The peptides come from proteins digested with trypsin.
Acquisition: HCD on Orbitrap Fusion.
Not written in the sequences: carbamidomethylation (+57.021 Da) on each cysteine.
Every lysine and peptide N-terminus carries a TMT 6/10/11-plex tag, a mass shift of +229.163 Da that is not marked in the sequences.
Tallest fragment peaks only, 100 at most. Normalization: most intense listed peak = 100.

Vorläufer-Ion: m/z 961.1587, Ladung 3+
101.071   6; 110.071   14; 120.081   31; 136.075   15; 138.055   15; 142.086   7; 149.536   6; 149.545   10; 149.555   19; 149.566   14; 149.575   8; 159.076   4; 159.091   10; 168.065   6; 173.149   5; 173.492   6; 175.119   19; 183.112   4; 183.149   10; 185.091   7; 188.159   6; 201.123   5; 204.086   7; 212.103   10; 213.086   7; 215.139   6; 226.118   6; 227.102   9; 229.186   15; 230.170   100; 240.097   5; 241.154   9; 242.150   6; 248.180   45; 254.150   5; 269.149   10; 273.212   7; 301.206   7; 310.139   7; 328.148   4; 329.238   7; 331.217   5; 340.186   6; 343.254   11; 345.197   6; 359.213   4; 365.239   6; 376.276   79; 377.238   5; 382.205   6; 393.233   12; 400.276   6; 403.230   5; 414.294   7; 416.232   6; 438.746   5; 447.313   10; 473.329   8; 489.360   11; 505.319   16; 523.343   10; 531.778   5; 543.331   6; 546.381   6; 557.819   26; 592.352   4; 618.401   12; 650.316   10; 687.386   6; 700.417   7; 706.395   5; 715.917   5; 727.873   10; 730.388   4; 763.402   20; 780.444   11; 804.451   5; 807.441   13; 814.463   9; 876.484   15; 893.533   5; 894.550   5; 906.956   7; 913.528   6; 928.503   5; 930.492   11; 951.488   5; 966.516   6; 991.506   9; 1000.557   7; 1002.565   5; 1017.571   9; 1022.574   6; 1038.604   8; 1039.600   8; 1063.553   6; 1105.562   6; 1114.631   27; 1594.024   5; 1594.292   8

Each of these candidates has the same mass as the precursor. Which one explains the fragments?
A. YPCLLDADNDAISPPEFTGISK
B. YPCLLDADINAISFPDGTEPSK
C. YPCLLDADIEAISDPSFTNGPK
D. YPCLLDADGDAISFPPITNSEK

Candidate D: YPCLLDADGDAISFPPITNSEK.

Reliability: 99%
Fragment matches:
- y1, 376.276
- y2, 505.319
- y3, 592.352
- y4, 706.395
- y5, 807.441
- y7, 1017.571
- y8, 1114.631
- y8^2, 557.819
- b1, 393.233
- b3, 650.316
- b4, 763.402
- b5, 876.484
- b6, 991.506
- y7-NH3, 1000.557
- a1, 365.239
- Imm-F, 120.081
- Imm-Y, 136.075
- whole tag, 230.170